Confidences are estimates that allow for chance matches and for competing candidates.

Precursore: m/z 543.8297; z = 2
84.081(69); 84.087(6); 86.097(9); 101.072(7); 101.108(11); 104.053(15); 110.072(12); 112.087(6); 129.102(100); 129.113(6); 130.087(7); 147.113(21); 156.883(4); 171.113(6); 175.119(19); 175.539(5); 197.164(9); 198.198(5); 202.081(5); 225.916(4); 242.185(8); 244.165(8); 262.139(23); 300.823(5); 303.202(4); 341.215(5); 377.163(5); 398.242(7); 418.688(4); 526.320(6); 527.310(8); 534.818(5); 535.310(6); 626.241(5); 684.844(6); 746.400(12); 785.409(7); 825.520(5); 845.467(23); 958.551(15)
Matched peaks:
129.102 y1-H2O
84.081 Imm-K-NH3
262.139 y2
845.467 y7
147.113 y1
958.551 y8
746.400 y6
101.108 a1
86.097 Imm-L/I
242.185 b2
101.072 Imm-Q
130.087 y1-NH3
535.310 precursor-NH3++
377.163 y3
825.520 b7
341.215 internal-VLQ
534.818 precursor-H2O++
Top candidate: KLVLQKDDK
Chance of being right: 0.99
PTMs: none
Calculated mass: 1085.6445 Da
Precursor error: +0.4 ppm
Intensity explained: 67%
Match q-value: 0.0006
Protein: Dynamin-like GTPase OPA1, mitochondrial (OPA1, O60313)
Measured neutral mass: 1085.645 Da

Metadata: Sample source (organism): Homo sapiens. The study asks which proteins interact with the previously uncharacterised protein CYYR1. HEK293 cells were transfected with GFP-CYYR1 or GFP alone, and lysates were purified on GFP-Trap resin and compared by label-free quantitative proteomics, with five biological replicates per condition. The sample: strain: HEK293; material: cell lysate; extract: GFP-Trap affinity pull-down. The enzyme used for digestion was trypsin. The mass spectrometer used was Q Exactive HF-X, with HCD as the fragmentation method.